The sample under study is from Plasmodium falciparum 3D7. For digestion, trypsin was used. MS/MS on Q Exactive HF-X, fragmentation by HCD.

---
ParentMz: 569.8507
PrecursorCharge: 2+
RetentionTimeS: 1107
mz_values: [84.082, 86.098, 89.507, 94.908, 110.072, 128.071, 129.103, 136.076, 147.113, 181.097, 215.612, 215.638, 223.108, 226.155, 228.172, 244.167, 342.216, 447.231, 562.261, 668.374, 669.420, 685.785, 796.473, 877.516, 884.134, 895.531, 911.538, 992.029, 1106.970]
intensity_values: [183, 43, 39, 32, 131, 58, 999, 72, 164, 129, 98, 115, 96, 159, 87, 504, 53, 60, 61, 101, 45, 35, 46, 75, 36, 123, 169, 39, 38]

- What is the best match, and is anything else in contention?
    VKNQTPKVPK | 0.99

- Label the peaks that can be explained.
  y1 at 147.11, y2 at 244.17, y8 at 911.54, b2 at 228.17, b3 at 342.22, b6 at 668.37, b7 at 796.47, b8 at 895.53, y1-H2O at 129.10, y2-H2O at 226.16, Imm-K-NH3 at 84.08

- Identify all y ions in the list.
  y1, y2 and y8.

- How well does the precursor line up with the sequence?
  Theoretical m/z = 569.8508, thus error = -0.1 ppm.

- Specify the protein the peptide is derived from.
  Small ribosomal subunit protein eS30 (RPS30, O96269), residues 14 to 23.

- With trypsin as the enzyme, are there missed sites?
  Missed cleavages: 2; C-terminal to K2 and K7.